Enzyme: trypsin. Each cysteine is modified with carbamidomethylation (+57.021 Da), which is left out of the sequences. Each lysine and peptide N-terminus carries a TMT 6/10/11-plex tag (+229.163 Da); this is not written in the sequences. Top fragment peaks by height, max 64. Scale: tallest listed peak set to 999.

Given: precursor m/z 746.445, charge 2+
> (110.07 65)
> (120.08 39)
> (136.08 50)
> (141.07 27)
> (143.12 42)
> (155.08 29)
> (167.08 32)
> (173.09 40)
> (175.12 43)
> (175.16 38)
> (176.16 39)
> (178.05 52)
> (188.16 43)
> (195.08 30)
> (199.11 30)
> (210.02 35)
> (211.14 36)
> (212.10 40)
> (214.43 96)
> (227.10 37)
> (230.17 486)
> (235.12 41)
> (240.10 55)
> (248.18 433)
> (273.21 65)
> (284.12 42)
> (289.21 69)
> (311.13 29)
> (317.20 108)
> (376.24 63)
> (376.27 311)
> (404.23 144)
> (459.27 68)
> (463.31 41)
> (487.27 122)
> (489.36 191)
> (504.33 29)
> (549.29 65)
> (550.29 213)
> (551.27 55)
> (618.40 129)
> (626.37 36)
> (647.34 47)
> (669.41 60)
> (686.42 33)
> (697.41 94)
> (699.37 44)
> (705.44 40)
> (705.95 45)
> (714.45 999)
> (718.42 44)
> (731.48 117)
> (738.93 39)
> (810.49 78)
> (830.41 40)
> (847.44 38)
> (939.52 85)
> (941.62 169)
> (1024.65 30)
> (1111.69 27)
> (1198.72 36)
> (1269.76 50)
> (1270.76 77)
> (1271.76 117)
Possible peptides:
  SSM(ox)PIIELK (high, 99%)
Share of listed intensity explained: 53% | Backbone bonds with an ion: 7 of 8 | Order taken from the database: P4-I5
Labelled peaks:
714.45 → precursor-CH4SO++
230.17 → intact tag
376.27 → y1+
489.36 → y2+
941.62 → y6+
404.23 → b2+
618.40 → y3+
487.27 → b3-CH4SO+
731.48 → y4+
317.20 → b1+
697.41 → b5-CH4SO+
810.49 → b6-CH4SO+
289.21 → a1+
376.24 → a2+
551.27 → b3+
1111.69 → y8-CH4SO+